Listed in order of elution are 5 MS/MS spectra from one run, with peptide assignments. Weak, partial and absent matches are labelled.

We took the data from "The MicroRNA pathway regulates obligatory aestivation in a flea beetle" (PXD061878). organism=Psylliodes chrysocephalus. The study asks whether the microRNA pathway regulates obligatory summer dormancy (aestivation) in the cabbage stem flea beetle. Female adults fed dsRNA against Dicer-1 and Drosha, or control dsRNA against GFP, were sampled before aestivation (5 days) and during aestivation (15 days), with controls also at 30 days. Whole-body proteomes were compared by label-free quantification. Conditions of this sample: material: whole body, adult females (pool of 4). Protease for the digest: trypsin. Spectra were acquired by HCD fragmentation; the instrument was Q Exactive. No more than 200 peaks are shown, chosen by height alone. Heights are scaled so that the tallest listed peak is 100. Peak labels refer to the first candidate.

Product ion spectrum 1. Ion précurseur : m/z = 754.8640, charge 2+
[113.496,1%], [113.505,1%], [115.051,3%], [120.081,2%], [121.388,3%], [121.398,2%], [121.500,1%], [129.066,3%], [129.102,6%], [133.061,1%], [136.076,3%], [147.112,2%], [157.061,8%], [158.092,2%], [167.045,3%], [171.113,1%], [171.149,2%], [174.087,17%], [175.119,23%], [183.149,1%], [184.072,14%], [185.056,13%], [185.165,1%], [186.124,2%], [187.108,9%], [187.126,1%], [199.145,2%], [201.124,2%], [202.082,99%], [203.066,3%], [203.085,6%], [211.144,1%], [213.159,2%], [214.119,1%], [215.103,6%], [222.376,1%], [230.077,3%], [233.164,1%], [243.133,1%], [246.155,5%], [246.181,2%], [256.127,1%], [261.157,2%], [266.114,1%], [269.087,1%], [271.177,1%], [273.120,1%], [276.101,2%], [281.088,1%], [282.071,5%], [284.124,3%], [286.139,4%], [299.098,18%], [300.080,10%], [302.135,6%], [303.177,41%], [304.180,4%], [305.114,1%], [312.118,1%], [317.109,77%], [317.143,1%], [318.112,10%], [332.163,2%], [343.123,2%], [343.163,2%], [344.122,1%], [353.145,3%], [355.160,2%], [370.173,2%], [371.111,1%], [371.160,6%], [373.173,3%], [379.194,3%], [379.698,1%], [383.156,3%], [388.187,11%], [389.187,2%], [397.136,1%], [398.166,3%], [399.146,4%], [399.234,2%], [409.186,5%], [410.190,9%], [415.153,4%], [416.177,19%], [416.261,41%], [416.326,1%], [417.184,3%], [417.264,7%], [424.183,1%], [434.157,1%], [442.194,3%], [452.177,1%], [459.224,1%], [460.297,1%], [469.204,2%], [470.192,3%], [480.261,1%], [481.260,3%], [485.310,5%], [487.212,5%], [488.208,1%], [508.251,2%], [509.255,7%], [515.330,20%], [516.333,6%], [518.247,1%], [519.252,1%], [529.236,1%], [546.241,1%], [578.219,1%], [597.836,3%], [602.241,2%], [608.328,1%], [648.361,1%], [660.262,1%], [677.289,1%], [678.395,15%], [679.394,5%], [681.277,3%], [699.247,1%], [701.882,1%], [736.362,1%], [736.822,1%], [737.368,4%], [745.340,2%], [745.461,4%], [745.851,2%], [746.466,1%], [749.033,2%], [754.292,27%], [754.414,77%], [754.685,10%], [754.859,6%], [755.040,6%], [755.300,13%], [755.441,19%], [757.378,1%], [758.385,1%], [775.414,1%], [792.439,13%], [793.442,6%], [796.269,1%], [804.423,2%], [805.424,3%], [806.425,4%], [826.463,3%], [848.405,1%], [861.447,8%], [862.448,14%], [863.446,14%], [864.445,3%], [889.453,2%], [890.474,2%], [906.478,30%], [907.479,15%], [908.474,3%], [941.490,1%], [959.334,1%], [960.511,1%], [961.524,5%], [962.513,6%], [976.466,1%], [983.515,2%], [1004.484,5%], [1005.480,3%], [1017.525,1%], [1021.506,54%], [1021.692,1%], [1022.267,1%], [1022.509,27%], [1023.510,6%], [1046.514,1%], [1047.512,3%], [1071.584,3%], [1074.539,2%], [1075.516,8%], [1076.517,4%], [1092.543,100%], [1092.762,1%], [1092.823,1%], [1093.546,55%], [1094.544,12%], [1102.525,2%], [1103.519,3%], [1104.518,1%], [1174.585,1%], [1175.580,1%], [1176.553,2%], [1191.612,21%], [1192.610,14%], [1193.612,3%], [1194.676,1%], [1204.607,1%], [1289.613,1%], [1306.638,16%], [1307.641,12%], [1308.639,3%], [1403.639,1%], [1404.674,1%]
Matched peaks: 129.07 GA internal, 136.08 imm(Y), 158.09 y1-NH3, 171.11 VA internal, 174.09 a2, 175.12 y1, 184.07 b2-H2O, 185.06 b2-NH3, 185.17 VL-CO internal, 187.11 DV-CO internal, 202.08 b2, 203.07 SD internal, 203.09 b2 M+1, 213.16 VL internal, 215.10 DV internal, 230.08 DN internal, 246.16 y2, 284.12 SDV-H2O internal, 286.14 DVA internal, 299.10 b3-H2O, 300.08 b3-NH3, 302.14 SDV internal, 303.18 y3, 304.18 y3 M+1, 317.11 b3, 318.11 b3 M+1, 344.12 DNN internal, 373.17 SDVA internal, 398.17 b4-H2O, 399.15 b4-NH3, 399.23 y4-NH3, 416.18 b4, 416.26 y4, 417.18 b4 M+1, 417.26 y4 M+1, 469.20 b5-H2O, 470.19 b5-NH3, 487.21 b5, 515.33 y5, 516.33 y5 M+1, 602.24 b6, 678.40 y6, 679.39 y6 M+1, 745.85 precursor-NH3++, 775.41 y7-NH3, 792.44 y7, 793.44 y7 M+1, 889.45 y8-NH3, 906.48 y8, 907.48 y8 M+1, 1004.48 y9-NH3, 1005.48 y9-NH3 M+1, 1021.51 y9, 1022.51 y9 M+1, 1023.51 y9 M+2, 1074.54 y10-H2O, 1075.52 y10-NH3, 1076.52 y10-NH3 M+1, 1092.54 y10, 1093.55 y10 M+1, 1094.54 y10 M+2, 1174.59 y11-NH3, 1175.58 y11-NH3 M+1, 1191.61 y11, 1192.61 y11 M+1, 1193.61 y11 M+2, 1289.61 y12-NH3, 1306.64 y12, 1307.64 y12 M+1, 1308.64 y12 M+2
Peptide call: NSDVADNNYVLGAR as its M+1 isotope
Assignment confidence: low, 60%
Alternative assignments: NSDVADNNYVIGAR as its M+1 isotope, low, 40%

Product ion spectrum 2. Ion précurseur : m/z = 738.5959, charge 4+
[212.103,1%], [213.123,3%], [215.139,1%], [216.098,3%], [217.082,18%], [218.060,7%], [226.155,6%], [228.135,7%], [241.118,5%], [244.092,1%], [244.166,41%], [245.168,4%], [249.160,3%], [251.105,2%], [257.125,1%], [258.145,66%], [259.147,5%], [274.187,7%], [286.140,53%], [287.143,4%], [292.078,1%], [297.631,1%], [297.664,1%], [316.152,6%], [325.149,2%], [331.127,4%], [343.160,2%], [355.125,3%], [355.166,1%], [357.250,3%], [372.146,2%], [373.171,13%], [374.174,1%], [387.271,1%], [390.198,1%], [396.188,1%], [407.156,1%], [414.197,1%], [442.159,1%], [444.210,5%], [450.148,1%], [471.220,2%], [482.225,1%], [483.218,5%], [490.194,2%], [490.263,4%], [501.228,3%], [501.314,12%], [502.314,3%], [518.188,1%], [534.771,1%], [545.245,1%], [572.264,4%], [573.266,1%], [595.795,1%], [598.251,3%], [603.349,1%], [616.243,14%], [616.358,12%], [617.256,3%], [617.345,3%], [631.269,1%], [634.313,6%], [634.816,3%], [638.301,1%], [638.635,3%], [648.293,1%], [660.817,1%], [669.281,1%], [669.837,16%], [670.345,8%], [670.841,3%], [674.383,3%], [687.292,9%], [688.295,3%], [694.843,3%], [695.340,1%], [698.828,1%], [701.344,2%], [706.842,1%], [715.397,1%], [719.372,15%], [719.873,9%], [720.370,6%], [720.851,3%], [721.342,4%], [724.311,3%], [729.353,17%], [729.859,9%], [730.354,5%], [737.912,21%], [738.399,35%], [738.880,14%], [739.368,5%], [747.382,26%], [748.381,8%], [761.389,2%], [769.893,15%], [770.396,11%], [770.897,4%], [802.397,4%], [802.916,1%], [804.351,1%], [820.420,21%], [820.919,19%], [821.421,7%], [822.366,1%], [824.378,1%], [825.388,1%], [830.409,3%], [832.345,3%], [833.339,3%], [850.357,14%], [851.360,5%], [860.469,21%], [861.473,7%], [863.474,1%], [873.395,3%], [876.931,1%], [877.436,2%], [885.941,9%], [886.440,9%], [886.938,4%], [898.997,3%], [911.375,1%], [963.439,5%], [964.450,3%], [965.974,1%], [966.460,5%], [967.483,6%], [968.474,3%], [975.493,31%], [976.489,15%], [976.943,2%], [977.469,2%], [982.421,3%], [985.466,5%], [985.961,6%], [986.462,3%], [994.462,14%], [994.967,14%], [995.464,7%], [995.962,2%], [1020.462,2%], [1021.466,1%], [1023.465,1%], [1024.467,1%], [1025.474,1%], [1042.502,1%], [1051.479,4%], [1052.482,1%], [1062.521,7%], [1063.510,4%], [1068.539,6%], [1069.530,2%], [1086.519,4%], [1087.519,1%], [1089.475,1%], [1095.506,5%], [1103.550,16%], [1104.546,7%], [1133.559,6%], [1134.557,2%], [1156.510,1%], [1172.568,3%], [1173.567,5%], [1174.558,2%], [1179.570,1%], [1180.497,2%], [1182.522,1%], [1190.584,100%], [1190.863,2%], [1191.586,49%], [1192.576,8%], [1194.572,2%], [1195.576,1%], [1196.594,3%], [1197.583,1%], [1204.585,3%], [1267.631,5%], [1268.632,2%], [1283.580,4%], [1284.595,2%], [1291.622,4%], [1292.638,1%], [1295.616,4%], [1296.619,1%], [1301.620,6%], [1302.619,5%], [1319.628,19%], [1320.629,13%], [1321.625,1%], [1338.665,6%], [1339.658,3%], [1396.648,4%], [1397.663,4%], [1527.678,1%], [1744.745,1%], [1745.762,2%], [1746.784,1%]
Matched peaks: 217.08 b2, 226.16 y2-H2O, 244.17 y2, 245.17 y2 M+1, 316.15 b3, 357.25 y3, 407.16 QDY internal, 444.21 b4, 450.15 GC[+57.0215]MT internal, 471.22 VQQD internal, 534.77 y9++, 572.26 b5, 573.27 b5 M+1, 634.31 y11++, 634.82 y11++ M+1, 669.28 b6-H2O, 669.84 y12++, 687.29 b6, 688.30 b6 M+1, 715.40 y6, 719.37 y13++, 719.87 y13++ M+1, 720.37 y13++ M+2, 761.39 y14-NH3++, 769.89 y14++, 770.40 y14++ M+1, 770.90 y14++ M+2, 820.42 y15++, 820.92 y15++ M+1, 821.42 y15++ M+2, 822.37 a7, 832.35 b7-H2O, 833.34 b7-NH3, 850.36 b7, 851.36 b7 M+1, 876.93 y16-H2O++, 877.44 y16-NH3++, 885.94 y16++, 886.44 y16++ M+1, 886.94 y16++ M+2, 963.44 b8, 964.45 b8 M+1, 967.48 y8, 985.47 y18-H2O++, 985.96 y18-H2O++ M+1, 986.46 y18-H2O++ M+2, 994.46 y18++, 994.97 y18++ M+1, 995.46 y18++ M+2, 995.96 y18++ M+3, 1020.46 b9, 1021.47 b9 M+1, 1042.50 y19-NH3++, 1068.54 y9, 1179.57 y10-NH3, 1180.50 b10, 1196.59 y10, 1267.63 y11, 1268.63 y11 M+1, 1338.67 y12, 1339.66 y12 M+1
Peptide call: SEVQQDYIGC[+57.0215]MTTVAAQTHDTQEIPK as its M+1 isotope
Assignment confidence: very high, 99%
Alternative assignments: -
From protein: Uncharacterized protein (PSYICH_LOCUS6820, A0A9P0GC37)

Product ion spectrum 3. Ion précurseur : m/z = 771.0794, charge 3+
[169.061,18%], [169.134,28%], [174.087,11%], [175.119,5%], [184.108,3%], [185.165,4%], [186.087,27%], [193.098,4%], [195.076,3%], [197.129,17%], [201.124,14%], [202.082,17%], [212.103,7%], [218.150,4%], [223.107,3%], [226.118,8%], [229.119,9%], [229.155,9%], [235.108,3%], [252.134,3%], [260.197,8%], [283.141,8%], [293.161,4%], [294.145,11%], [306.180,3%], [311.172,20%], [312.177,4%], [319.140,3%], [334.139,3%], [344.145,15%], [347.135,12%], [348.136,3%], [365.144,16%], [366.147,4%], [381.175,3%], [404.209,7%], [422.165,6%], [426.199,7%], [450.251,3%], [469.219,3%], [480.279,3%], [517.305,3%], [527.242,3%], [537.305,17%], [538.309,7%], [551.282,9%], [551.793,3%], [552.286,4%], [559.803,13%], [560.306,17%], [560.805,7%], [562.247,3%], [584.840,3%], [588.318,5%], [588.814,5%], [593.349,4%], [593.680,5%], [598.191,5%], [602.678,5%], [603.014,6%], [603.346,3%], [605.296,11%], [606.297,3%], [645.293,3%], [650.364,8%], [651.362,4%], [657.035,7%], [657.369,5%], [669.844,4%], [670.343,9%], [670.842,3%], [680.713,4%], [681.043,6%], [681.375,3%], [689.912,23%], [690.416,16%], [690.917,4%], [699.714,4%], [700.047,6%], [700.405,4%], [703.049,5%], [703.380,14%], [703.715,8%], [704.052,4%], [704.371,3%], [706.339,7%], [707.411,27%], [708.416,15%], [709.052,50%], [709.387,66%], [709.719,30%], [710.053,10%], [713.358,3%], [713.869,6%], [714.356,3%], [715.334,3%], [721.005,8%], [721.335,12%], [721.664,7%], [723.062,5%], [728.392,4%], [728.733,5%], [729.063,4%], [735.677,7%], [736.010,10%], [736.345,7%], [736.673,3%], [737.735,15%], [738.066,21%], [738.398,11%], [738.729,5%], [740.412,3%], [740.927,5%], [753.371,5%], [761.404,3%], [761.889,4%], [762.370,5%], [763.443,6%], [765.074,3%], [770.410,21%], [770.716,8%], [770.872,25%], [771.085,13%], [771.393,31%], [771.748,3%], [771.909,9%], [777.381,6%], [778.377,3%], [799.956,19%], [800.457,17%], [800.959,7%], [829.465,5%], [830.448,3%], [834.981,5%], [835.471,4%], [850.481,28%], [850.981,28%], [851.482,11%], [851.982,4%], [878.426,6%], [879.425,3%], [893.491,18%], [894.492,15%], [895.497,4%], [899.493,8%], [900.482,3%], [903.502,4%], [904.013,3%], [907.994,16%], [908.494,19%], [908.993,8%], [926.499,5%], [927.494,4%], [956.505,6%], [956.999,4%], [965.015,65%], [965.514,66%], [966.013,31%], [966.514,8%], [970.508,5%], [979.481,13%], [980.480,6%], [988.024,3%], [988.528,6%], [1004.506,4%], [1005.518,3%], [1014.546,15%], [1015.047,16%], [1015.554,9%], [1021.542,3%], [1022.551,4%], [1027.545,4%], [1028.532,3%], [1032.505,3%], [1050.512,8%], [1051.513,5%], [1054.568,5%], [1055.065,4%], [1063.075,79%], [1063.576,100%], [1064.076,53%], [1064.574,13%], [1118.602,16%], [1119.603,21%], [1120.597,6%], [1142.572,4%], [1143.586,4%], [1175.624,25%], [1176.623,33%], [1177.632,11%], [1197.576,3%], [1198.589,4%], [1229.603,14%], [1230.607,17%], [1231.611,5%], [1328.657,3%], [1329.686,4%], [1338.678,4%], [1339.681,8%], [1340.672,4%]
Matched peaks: 169.06 b2-NH3, 175.12 y1, 186.09 b2, 283.14 b3, 311.17 PVN internal, 312.18 PVN internal M+1, 426.20 PVND internal, 450.25 y9++, 517.31 y5, 584.84 y11++, 689.91 y13++, 690.42 y13++ M+1, 690.92 y13++ M+2, 703.38 y7, 709.05 y20+++, 709.39 y20+++ M+1, 709.72 y20+++ M+2, 710.05 y20+++ M+3, 765.07 precursor-NH3+++, 799.96 y15++, 800.46 y15++ M+1, 800.96 y15++ M+2, 850.48 y16++, 850.98 y16++ M+1, 851.48 y16++ M+2, 851.98 y16++ M+3, 899.49 y9, 907.99 y17++, 908.49 y17++ M+1, 908.99 y17++ M+2, 956.51 y18-NH3++, 957.00 y18-NH3++ M+1, 965.02 y18++, 965.51 y18++ M+1, 966.01 y18++ M+2, 966.51 y18++ M+3, 1014.55 y19++, 1015.05 y19++ M+1, 1015.55 y19++ M+2, 1054.57 y20-NH3++, 1055.07 y20-NH3++ M+1, 1063.08 y20++, 1063.58 y20++ M+1, 1064.08 y20++ M+2, 1064.57 y20++ M+3, 1118.60 y21-NH3++
Peptide call: GQPVNDTGYPIRIPVGEATLGR as its M+1 isotope
Assignment confidence: high, 90%
Alternative assignments: -
From protein: ATP synthase subunit beta (PSYICH_LOCUS10510, A0A9P0GE64)

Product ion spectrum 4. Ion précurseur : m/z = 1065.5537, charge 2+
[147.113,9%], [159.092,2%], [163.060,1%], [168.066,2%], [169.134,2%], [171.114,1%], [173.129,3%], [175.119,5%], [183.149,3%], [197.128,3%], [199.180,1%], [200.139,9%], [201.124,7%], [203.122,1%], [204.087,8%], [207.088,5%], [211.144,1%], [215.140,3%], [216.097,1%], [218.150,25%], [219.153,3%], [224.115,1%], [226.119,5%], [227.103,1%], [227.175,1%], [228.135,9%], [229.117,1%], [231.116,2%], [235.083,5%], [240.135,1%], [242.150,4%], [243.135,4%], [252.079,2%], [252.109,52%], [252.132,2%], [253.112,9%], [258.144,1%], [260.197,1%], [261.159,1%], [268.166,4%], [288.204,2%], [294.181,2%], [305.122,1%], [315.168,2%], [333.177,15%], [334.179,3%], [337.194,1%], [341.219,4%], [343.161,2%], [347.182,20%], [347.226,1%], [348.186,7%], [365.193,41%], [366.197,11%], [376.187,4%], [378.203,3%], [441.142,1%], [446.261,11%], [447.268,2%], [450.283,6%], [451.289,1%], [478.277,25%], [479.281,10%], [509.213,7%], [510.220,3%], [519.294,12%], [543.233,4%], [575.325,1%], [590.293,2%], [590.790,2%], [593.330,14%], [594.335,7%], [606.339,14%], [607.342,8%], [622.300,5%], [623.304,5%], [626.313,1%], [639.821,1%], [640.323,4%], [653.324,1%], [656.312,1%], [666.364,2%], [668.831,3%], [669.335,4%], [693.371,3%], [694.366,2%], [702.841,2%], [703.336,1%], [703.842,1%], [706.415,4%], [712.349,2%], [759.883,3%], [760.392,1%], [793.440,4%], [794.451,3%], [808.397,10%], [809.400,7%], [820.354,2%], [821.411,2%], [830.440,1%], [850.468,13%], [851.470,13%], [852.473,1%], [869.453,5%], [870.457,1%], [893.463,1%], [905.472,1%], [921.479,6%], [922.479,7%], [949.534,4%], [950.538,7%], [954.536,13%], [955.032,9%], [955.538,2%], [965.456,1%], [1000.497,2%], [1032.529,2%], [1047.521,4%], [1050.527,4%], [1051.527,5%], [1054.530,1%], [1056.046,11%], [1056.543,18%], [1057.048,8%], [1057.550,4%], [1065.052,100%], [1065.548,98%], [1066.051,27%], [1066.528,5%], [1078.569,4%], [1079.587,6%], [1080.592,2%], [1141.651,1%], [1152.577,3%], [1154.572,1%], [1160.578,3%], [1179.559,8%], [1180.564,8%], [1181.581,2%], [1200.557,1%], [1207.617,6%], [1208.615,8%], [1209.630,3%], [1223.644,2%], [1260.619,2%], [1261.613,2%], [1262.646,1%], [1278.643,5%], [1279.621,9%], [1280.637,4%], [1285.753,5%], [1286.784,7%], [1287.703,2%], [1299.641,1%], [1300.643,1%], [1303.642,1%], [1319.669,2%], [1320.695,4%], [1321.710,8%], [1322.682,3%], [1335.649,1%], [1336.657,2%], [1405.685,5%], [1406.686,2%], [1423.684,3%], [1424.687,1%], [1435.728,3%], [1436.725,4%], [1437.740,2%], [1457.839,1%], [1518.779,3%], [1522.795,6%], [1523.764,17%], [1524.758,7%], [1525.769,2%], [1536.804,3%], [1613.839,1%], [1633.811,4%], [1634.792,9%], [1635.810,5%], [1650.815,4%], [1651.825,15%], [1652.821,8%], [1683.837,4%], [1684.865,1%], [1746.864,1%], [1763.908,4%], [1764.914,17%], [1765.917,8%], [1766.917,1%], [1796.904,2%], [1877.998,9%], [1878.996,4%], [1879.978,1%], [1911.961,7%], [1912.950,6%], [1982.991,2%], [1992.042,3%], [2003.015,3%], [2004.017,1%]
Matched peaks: 147.11 y1, 199.18 II-CO internal, 200.14 y2-H2O, 201.12 y2-NH3, 215.14 IE-CO internal, 216.10 QS internal, 218.15 y2, 219.15 y2 M+1, 224.12 a2, 227.18 II internal, 228.14 NI internal, 229.12 DI internal, 235.08 b2-NH3, 240.14 GSL-H2O internal, 242.15 IQ internal, 243.14 IE internal, 252.11 b2, 253.11 b2 M+1, 258.14 GSL internal, 261.16 LF internal, 315.17 y3-H2O, 333.18 y3, 334.18 y3 M+1, 337.19 a3, 341.22 NII internal, 347.18 b3-H2O, 348.19 b3-H2O M+1, 365.19 b3, 366.20 b3 M+1, 376.19 FLD internal, 446.26 y4, 447.27 y4 M+1, 450.28 a4, 451.29 a4 M+1, 478.28 b4, 479.28 b4 M+1, 575.33 y5-H2O, 590.29 b10++, 590.79 b10++ M+1, 593.33 y5, 594.34 y5 M+1, 606.34 b5, 607.34 b5 M+1, 639.82 b11++, 640.32 b11++ M+1, 693.37 b6, 702.84 b13-H2O++, 703.34 b13-H2O++ M+1, 703.84 b13-H2O++ M+2, 706.42 y6, 759.88 b14-NH3++, 760.39 b14-NH3++ M+1, 793.44 y7, 808.40 b7, 809.40 b7 M+1, 850.47 y8, 851.47 y8 M+1, 852.47 y8 M+2, 921.48 b8, 922.48 b8 M+1, 949.53 y9, 950.54 y9 M+1, 1050.53 b9, 1051.53 b9 M+1, 1056.05 precursor-NH3++, 1056.54 precursor-NH3++ M+1, 1057.05 precursor-NH3++ M+2, 1057.55 precursor-NH3++ M+3, 1078.57 y10, 1179.56 b10, 1180.56 b10 M+1, 1207.62 y11, 1208.62 y11 M+1, 1260.62 b11-H2O, 1261.61 b11-H2O M+1, 1278.64 b11, 1320.70 y12, 1335.65 b12, 1336.66 b12 M+1, 1435.73 y13, 1436.73 y13 M+1, 1437.74 y13 M+2, 1633.81 y15-NH3, 1650.82 y15, 1651.83 y15 M+1, 1652.82 y15 M+2, 1746.86 y16-NH3, 1763.91 y16, 1764.91 y16 M+1, 1765.92 y16 M+2, 1766.92 y16 M+3
Peptide call: HNIIQSDIEEVGSLFLDAK as its M+2 isotope
Assignment confidence: very high, 99%
Alternative assignments: -
From protein: RuvB-like helicase (PSYICH_LOCUS4079, A0A9P0CN99)

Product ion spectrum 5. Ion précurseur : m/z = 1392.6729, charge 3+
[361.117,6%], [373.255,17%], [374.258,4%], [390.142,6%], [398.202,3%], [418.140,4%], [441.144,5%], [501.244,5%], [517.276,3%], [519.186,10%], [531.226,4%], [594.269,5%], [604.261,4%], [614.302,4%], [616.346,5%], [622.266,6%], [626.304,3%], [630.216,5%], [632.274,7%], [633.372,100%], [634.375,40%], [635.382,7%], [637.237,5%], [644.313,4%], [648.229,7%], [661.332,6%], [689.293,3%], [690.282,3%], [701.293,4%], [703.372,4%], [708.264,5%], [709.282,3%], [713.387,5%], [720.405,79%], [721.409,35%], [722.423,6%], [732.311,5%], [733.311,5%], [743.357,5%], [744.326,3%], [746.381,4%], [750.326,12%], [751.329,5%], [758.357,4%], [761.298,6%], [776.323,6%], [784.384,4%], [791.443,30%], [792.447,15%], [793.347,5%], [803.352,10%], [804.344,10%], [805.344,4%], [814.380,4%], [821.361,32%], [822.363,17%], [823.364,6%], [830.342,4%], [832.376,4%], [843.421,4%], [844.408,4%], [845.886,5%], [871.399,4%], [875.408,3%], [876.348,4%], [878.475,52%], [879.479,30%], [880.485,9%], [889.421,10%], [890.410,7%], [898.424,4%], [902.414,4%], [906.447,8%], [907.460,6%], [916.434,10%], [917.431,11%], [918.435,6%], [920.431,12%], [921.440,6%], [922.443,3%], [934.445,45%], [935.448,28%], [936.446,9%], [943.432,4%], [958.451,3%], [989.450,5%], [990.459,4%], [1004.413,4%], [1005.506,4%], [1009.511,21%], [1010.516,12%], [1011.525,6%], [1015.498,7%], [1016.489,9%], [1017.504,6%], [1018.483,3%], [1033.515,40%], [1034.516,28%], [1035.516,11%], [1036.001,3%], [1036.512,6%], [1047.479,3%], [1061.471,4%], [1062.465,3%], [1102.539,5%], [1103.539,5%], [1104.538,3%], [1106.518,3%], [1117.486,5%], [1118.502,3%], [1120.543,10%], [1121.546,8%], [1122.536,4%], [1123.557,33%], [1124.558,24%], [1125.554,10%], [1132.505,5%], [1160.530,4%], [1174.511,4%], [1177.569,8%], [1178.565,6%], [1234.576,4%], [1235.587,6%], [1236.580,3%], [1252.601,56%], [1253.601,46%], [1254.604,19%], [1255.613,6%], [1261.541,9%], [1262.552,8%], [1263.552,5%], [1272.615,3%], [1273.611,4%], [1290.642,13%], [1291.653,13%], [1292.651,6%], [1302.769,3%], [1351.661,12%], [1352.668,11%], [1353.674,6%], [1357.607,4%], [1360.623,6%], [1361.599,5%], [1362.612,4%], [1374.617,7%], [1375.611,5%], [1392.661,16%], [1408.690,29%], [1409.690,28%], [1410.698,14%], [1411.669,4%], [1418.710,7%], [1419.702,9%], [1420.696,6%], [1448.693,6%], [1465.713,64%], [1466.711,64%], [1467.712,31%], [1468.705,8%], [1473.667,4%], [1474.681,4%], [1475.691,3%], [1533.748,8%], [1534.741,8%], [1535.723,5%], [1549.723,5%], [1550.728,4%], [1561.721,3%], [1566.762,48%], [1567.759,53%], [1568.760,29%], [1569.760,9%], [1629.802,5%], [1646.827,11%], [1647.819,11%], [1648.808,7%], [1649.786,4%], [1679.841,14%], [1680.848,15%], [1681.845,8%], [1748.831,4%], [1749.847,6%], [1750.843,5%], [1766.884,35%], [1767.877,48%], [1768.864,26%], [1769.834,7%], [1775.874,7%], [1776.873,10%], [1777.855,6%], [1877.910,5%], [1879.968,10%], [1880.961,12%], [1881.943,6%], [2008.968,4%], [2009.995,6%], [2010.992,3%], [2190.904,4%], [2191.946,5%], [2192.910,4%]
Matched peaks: 361.12 C[+57.0215]AE internal, 373.26 y3, 374.26 y3 M+1, 390.14 TGC[+57.0215]A internal, 418.14 GC[+57.0215]AE internal, 594.27 a6, 604.26 b6-H2O, 616.35 y5-NH3, 622.27 b6, 633.37 y5, 634.38 y5 M+1, 635.38 y5 M+2, 703.37 y6-NH3, 720.41 y6, 721.41 y6 M+1, 732.31 b7-H2O, 733.31 b7-H2O M+1, 750.33 b7, 751.33 b7 M+1, 791.44 y7, 792.45 y7 M+1, 803.35 b8-H2O, 821.36 b8, 822.36 b8 M+1, 823.36 b8 M+2, 878.48 y8, 879.48 y8 M+1, 880.49 y8 M+2, 906.45 a9, 916.43 b9-H2O, 917.43 b9-H2O M+1, 918.44 b9-H2O M+2, 934.45 b9, 935.45 b9 M+1, 936.45 b9 M+2, 1009.51 y9, 1010.52 y9 M+1, 1011.53 y9 M+2, 1015.50 b10-H2O, 1016.49 b10-NH3, 1033.52 b10, 1034.52 b10 M+1, 1035.52 b10 M+2, 1036.51 b10 M+3, 1102.54 b11-H2O, 1103.54 b11-H2O M+1, 1104.54 b11-H2O M+2, 1120.54 b11, 1121.55 b11 M+1, 1123.56 y10, 1124.56 y10 M+1, 1125.55 y10 M+2, 1177.57 b12, 1178.57 b12 M+1, 1252.60 y11, 1253.60 y11 M+1, 1254.60 y11 M+2, 1255.61 y11 M+3, 1290.64 b13, 1291.65 b13 M+1, 1292.65 b13 M+2, 1351.66 y12, 1352.67 y12 M+1, 1353.67 y12 M+2, 1408.69 y13, 1409.69 y13 M+1, 1410.70 y13 M+2, 1418.71 b14, 1419.70 b14 M+1, 1420.70 b14 M+2, 1448.69 y14-NH3, 1465.71 y14, 1466.71 y14 M+1, 1467.71 y14 M+2, 1468.71 y14 M+3, 1533.75 b15, 1534.74 b15 M+1, 1549.72 y15-NH3, 1550.73 y15-NH3 M+1, 1566.76 y15, 1567.76 y15 M+1, 1568.76 y15 M+2, 1569.76 y15 M+3, 1629.80 b16-NH3, 1646.83 b16, 1647.82 b16 M+1, 1679.84 y16, 1680.85 y16 M+1, 1681.85 y16 M+2, 1749.85 y17-NH3, 1750.84 y17-NH3 M+1, 1766.88 y17, 1767.88 y17 M+1, 1775.87 b17, 1776.87 b17 M+1, 1879.97 y18, 1880.96 y18 M+1
Peptide call: LC[+57.0215]GSGFQAIVSGLQDIETGC[+57.0215]AEISLTGGVENMSASPYVVR as its M+3 isotope
Assignment confidence: very high, 99%
Alternative assignments: -
From protein: Mitochondrial 3-ketoacyl-coa thiolase (PSYICH_LOCUS5255, A0A9P0CS18)